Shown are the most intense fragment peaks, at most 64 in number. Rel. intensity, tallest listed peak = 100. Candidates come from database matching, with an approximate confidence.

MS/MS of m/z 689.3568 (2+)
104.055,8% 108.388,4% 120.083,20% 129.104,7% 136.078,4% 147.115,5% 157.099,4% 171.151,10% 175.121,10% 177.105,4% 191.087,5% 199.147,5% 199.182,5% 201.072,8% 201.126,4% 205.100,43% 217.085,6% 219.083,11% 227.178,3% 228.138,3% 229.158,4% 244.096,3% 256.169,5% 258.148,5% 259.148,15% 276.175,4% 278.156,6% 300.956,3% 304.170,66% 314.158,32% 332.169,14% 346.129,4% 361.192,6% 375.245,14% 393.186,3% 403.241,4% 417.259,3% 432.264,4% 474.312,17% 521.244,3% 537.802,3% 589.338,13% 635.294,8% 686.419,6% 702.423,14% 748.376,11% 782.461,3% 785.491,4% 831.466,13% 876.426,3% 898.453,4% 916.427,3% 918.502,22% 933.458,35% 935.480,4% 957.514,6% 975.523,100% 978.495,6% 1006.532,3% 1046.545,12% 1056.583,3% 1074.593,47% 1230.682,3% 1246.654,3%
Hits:
1. MSLLGQLNQDMK, 99%
Formula: C57H100N16O19S2; Error: +14.4 ppm
Annotation: 104.055 is M immonium, 129.104 is y1-18, 147.115 is y1, 191.087 is a2, 201.072 is b2-18, 219.083 is b2, 278.156 is y2, 304.170 is a3, 314.158 is b3-18, 332.169 is b3, 393.186 is y3, 521.244 is y4, 635.294 is y5, 748.376 is y6, 876.426 is y7, 916.427 is y8-17, 933.458 is y8, 1046.545 is y9, 1246.654 is y11
Probable second peptide in the scan: FGVVGSEIDSVIR (2+, m/z 689.39): 175.121 is y1, 205.100 is b2, 403.241 is b4, 474.312 is y4, 589.338 is y5, 702.423 is y6, 831.466 is y7, 918.502 is y8, 975.523 is y9, 1074.593 is y10, 1230.682 is y12

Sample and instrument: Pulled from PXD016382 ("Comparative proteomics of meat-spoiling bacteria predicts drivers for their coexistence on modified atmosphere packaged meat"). Experimental condition: material: bacterial cells; medium: meat simulation medium; time: exponential growth phase. Protein digestion was performed with trypsin. Mass spectrometer Q Exactive HF-X, fragmentation HCD.